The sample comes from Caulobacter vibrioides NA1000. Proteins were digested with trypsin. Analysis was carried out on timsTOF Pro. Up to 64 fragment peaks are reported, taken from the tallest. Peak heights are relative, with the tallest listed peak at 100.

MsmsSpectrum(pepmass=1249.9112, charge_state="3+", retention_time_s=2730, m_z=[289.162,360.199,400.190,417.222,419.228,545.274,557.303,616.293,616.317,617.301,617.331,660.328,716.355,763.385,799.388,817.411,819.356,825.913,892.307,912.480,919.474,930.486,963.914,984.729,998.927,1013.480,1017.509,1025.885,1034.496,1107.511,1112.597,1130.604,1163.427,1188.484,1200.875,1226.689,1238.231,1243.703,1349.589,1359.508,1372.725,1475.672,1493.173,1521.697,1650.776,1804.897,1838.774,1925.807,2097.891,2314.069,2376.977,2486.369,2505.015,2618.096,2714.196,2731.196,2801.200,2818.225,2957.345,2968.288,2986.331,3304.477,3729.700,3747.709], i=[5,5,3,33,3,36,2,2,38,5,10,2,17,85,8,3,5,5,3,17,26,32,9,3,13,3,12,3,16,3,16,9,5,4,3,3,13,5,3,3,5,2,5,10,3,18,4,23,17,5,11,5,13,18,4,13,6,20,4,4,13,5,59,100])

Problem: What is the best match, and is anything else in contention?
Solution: TGALTNSATISLLEDYTASDSDSDGDLDGVFAQGANR
Reliability: 99%

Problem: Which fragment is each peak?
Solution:
289.16  y2
360.20  y3
400.19  y4-NH3
417.22  y4
545.27  y5
616.32  y6
660.33  y13++
716.36  b8
763.39  y7
799.39  b9-H2O
817.41  b9
912.48  b10-H2O
919.47  y9
930.49  b10
998.93  y20++
1017.51  b11
1034.50  y10
1112.60  b12-H2O
1130.60  b12
1188.48  y23++
1243.70  b13
1372.73  b14
1521.70  y15
1804.90  b18-H2O
1838.77  y18
1925.81  y19
2097.89  y21
2314.07  b23
2505.02  y24
2618.10  y25
2714.20  b27
2731.20  y26
2801.20  y27-NH3
2818.23  y27
2968.29  b30-NH3
3304.48  y32
3747.71  prec

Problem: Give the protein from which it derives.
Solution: Autotransporter protein (CCNA_00290, A0A0H3C5K7), residues 102 to 138.

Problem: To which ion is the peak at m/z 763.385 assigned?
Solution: m/z 763.385 is due to y7, that is, the last 7 residues (FAQGANR), charge 1+.

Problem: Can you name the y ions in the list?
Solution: y2, y3, y4, y5, y6, y7, y9, y10, y13, y15, y18, y19, y20, y21, y23, y24, y25, y26, y27 and y32.